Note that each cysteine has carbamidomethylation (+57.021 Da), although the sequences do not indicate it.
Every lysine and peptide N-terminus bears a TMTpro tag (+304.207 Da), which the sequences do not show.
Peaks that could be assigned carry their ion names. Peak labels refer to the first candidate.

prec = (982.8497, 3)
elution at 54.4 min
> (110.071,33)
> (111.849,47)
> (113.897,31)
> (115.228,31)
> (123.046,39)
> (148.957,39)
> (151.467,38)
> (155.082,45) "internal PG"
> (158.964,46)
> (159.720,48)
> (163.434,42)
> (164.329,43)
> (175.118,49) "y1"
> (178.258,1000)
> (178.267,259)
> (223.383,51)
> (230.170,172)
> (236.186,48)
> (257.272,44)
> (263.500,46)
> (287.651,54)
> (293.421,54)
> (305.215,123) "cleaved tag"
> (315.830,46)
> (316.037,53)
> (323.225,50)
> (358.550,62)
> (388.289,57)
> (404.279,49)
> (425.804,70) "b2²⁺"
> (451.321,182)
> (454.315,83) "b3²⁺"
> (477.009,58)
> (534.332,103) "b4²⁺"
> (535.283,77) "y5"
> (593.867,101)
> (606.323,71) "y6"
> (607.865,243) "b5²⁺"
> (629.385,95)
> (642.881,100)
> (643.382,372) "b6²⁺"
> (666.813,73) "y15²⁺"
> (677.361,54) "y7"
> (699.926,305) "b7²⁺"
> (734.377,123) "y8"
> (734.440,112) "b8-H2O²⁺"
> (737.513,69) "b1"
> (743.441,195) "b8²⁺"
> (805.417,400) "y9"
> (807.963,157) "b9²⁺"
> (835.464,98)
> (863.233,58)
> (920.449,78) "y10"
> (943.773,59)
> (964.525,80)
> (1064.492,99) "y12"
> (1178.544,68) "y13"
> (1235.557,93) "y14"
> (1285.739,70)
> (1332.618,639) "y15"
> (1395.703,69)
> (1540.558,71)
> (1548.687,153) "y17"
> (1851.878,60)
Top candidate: KIGCFALSEPGNGSDAGAASTTAR
Certainty: 0.99
Could also be: nothing close
Modified residues: only the fixed ones | Precursor mass error: +3.7 ppm | Explained intensity: 52% | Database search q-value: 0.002 | Protein match: Short-chain specific acyl-CoA dehydrogenase, mitochondrial (Acads, Q07417) | Position in protein: 148-171 | Taxon: Mus musculus | Neutral mass: 2945.527 Da

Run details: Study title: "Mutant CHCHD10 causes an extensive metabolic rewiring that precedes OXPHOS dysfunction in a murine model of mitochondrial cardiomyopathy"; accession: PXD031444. Organism: Mus musculus. Recorded for this sample: material: heart. The peptides come from proteins digested with trypsin. MS2 spectra: HCD, acquired on Orbitrap Fusion Lumos.